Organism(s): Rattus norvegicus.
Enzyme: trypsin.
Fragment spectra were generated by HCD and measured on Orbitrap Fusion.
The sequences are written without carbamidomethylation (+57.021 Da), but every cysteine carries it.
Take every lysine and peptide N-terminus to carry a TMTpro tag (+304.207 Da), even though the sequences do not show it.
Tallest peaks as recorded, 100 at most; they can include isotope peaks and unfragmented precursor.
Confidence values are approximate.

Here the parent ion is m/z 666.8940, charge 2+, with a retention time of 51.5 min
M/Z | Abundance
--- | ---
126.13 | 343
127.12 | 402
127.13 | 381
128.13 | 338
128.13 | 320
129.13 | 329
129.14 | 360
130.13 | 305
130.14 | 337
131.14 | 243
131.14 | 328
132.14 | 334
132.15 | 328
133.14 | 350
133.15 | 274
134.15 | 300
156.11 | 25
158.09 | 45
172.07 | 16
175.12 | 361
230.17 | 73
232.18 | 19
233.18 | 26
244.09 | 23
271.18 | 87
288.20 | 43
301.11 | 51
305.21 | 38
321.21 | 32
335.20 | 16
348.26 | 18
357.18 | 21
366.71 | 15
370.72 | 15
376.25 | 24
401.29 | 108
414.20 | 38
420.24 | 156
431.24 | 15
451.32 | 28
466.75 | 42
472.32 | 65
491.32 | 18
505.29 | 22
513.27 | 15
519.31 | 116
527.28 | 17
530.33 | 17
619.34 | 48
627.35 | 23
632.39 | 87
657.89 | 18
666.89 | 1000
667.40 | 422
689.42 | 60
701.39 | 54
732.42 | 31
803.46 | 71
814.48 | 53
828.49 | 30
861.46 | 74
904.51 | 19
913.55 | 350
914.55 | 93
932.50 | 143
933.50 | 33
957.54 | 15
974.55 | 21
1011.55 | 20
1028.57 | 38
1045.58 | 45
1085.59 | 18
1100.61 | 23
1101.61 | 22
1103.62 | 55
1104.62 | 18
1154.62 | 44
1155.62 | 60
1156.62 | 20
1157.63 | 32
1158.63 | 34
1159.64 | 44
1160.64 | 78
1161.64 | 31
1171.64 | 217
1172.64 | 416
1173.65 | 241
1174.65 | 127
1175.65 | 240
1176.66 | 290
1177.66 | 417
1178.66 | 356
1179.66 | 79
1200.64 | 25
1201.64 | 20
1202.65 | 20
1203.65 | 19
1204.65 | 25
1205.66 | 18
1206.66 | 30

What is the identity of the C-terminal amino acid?
Arginine (R)

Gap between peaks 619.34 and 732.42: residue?
The two peaks differ by 113.08; this matches leucine or isoleucine (L/I), residue mass 113.08.

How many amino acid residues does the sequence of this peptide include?
The peptide is 9 residues long.

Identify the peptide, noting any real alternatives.
AENLELAIR
Assignment confidence: 0.99

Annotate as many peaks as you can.
y1: 175.12
y2: 288.20
y4: 472.32
y7: 828.49
y8: 957.54
b1: 376.25
b2: 505.29
b3: 619.34
b4: 732.42
b5: 861.46
b6: 974.55
b7: 1045.58
y1-NH3: 158.09
y2-NH3: 271.18
a1: 348.26
prec-H2O++: 657.89
prec++: 666.89
internal ENL: 357.18
intact tag: 305.21
tag reporter: 126.13
tag reporter: 127.12
tag reporter: 127.13
tag reporter: 128.13
tag reporter: 128.13
tag reporter: 129.13
tag reporter: 129.14
tag reporter: 130.13
tag reporter: 130.14
tag reporter: 131.14
tag reporter: 131.14
tag reporter: 132.14
tag reporter: 132.15
tag reporter: 133.14
tag reporter: 133.15
tag reporter: 134.15
prec++ M+1: 667.40

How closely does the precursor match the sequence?
Referenced to the computed m/z of 666.8940, the error is +0.1 ppm.

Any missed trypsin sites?
No, none.

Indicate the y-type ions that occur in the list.
y1, y2, y4, y7 and y8.